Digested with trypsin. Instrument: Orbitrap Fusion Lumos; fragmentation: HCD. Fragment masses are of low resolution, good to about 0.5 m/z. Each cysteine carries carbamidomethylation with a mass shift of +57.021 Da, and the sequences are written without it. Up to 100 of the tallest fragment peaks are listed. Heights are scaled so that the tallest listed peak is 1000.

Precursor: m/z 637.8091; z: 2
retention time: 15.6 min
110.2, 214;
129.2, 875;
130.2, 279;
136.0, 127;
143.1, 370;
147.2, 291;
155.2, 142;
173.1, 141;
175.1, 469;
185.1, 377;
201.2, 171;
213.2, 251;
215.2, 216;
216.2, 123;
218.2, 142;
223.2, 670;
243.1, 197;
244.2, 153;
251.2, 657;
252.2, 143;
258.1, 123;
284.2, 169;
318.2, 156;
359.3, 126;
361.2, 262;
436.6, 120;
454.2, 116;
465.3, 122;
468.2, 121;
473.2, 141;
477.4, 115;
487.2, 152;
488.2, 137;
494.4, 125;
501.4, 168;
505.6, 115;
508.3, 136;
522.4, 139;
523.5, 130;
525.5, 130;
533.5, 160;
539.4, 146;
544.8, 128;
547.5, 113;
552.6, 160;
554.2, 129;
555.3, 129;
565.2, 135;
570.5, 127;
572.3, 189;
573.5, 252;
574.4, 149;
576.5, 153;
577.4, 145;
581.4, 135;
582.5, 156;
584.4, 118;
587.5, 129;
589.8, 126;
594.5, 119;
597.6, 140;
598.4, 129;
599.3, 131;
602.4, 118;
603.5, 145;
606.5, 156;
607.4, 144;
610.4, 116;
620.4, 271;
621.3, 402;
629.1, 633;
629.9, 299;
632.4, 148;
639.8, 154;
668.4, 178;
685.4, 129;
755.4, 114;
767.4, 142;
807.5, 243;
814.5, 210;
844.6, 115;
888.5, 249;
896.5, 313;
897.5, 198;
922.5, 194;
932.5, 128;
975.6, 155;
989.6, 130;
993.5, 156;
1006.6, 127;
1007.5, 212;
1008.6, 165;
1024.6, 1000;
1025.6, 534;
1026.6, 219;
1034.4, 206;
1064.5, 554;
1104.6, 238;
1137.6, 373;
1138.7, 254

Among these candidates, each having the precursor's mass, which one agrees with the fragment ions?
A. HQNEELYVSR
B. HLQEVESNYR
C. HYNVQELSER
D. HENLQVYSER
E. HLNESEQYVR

B

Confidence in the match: secure
Fragment assignments: immonium Y = 136.0 | y1 = 175.1 | a2 = 223.2 | b2 = 251.2 | b3-H2O = 361.2 | b4 = 508.3 | y4 = 539.4 | prec-H2O 2+ = 629.1 | y5 = 668.4 | y6 = 767.4 | y7 = 896.5 | y7 iso1 = 897.5 | y8-NH3 = 1007.5 | y8-NH3 iso1 = 1008.6 | y8 = 1024.6 | y8 iso1 = 1025.6 | y9 = 1137.6 | y9 iso1 = 1138.7